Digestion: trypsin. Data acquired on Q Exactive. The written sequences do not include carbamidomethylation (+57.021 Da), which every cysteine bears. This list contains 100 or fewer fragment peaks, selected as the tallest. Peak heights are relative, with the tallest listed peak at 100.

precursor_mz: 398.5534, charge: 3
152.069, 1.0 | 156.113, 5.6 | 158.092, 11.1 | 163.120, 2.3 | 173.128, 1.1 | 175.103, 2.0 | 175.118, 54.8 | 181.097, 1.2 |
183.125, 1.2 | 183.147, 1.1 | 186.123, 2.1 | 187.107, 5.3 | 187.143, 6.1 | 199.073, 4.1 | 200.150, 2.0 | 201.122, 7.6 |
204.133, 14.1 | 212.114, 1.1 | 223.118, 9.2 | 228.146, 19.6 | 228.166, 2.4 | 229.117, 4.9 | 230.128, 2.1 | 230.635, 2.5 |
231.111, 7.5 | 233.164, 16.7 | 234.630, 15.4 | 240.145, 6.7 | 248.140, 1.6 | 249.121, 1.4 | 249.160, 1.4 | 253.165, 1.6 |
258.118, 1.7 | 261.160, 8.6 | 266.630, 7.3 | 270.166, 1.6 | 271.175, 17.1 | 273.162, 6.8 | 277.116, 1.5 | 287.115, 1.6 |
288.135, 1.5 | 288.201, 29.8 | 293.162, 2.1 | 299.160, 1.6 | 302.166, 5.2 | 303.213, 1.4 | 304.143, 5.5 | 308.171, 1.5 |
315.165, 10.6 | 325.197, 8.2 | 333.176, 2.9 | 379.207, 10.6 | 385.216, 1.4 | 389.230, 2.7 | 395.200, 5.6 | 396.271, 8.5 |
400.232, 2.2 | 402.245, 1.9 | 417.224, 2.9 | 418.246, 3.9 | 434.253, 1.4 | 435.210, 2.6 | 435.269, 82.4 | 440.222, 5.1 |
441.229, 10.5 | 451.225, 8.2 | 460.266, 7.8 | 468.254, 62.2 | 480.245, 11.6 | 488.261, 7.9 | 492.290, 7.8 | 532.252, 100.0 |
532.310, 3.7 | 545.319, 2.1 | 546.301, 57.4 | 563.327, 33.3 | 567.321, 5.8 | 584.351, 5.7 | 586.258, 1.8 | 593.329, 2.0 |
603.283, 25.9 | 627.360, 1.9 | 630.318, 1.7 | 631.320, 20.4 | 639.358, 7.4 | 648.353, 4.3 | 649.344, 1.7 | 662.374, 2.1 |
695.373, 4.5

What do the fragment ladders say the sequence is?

For precursor m/z 398.5534 and charge 3+: neutral mass 1192.638 Da.

y ions: C-terminus first, starting mass water plus a proton (19.018):
y1 175.118: +156.100 = R
y2 288.201: +113.083 = L/I
y3 435.269: +147.068 = F
y4 563.327: +128.058 = Q
Delta mass, final y ion to intact peptide (MH+): 630.32 = a gap, left open

The b ladder begins at 1.007 (a proton) and is read from the N-terminus:
b2 304.143: +303.136 = maybe M(+15.99) + R; order not shown
b3 417.224: +113.081 = L/I
b4 532.252: +115.028 = D
b5 631.320: +99.068 = V

That gives [gap 303.136]LDVQFLR; these steps do not settle the rest. L = Leu or Ile.

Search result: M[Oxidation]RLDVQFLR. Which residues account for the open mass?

M[Oxidation]R weighs 303.137, for the gap of 303.136.
The whole peptide comes to 1192.639 Da, against 1192.638 measured.

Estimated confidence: 99%
Fragment annotation:
158.092: y1-NH3
175.118: y1
201.122: internal LD-CO
229.117: internal LD
233.164: internal FL-CO
240.145: b2-CH4SO
258.118: b4-NH3 2+
261.160: internal FL
266.630: b4 2+
271.175: y2-NH3
287.115: b2-NH3
288.201: y2
304.143: b2
385.216: internal RLD
389.230: a3
417.224: b3
418.246: y3-NH3
435.269: y3
468.254: b4-CH4SO
532.252: b4
545.319: y4-H2O
546.301: y4-NH3
563.327: y4
567.321: b5-CH4SO
631.320: b5